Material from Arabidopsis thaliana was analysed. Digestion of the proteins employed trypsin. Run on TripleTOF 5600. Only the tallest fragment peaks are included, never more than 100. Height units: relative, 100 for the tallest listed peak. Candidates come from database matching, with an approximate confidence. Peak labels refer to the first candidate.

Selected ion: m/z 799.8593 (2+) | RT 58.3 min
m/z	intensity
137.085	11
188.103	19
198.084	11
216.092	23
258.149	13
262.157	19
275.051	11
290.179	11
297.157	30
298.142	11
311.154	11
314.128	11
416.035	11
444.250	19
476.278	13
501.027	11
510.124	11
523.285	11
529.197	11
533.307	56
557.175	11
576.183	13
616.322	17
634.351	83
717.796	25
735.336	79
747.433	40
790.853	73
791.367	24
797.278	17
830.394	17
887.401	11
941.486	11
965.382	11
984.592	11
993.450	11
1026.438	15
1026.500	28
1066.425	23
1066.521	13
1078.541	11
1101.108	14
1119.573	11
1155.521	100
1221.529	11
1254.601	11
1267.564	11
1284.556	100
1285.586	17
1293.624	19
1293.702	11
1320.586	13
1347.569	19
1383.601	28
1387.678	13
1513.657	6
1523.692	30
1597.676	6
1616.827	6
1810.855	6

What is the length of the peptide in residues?
Residues: 12.

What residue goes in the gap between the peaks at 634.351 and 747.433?
With a residue mass of 113.084, leucine or isoleucine (L/I) matches the gap of 113.082.

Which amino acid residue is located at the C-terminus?
R = arginine.

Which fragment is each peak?
188.103 [a2]; 198.084 [b2-18]; 297.157 [b3-18]; 298.142 [b3-17]; 476.278 [y4]; 533.307 [y5]; 634.351 [y6]; 747.433 [y7]; 790.853 [precursor-18^2]; 965.382 [b6]; 1066.425 [b7]; 1155.521 [y8]; 1284.556 [y9]; 1383.601 [y10]

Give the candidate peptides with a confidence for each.
NTVEC[Glutathione]ITGTISR
ID confidence: 0.90

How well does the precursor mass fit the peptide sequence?
Compared with the calculated m/z (799.8611), the error amounts to -2.2 ppm.